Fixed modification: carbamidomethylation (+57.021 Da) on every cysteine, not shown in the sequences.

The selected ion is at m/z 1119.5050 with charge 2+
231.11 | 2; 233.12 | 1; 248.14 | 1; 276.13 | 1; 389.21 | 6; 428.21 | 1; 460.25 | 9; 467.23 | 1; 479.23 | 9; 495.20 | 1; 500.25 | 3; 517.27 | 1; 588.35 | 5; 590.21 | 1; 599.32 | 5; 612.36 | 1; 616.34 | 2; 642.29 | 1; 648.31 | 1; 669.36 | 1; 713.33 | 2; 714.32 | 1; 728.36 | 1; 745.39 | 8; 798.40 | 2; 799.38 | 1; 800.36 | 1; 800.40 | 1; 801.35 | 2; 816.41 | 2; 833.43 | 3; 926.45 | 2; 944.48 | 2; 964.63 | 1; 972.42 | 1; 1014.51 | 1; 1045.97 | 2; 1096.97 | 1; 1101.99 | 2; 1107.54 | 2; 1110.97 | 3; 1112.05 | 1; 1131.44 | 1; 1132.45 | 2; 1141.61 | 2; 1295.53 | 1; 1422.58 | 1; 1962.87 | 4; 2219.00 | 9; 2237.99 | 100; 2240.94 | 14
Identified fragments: 479.23 (y_4), 642.29 (y_5 +Y), 713.33 (y_6 +A), 800.36 (y_7 +S), 1422.58 (y_12), 1962.87 (y_18), 276.13 (b_2 +QF), 389.21 (b_3 +L), 460.25 (b_4 +A), 517.27 (b_5 +G), 616.34 (b_6 +V), 745.39 (b_7 +E), 816.41 (b_8 +A), 944.48 (b_9 +Q), 1107.54 (b_10 +Y), 500.25 (b_5-17), 599.32 (b_6-17), 728.36 (b_7-17), 799.38 (b_8-17), 248.14 (a_2), 588.35 (a_6), 1110.97 (precursor-17(2+)), 2237.99 (precursor), 428.21 (int VEAQ)
Best hit: QFLAGVEAQYDSESAYSNMK
How sure: near certain, 99%
PTMs: none
Chemical formula: C97H144N24O35S
Precursor error: +0.3 ppm
Intensity explained: 74%
Cleavages seen: 13 of 19
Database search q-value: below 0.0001
From protein: FeS assembly protein SufB (Amuc_0488, B2UNV6)
Residues: 127-146
Taxon: Akkermansia muciniphila
Precursor neutral mass: 2236.995 Da
Residues whose order the peaks leave open: Q1-F2, D11-E13, S17-K20

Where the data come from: Biological source: Akkermansia muciniphila ATCC BAA-835. Sample details: strain: ATCC BAA-835; treatment: monoculture; medium: BHI base medium; material: cell pellet; time: 24 h. Cleaved with trypsin. Tandem mass spectra were obtained on timsTOF Pro.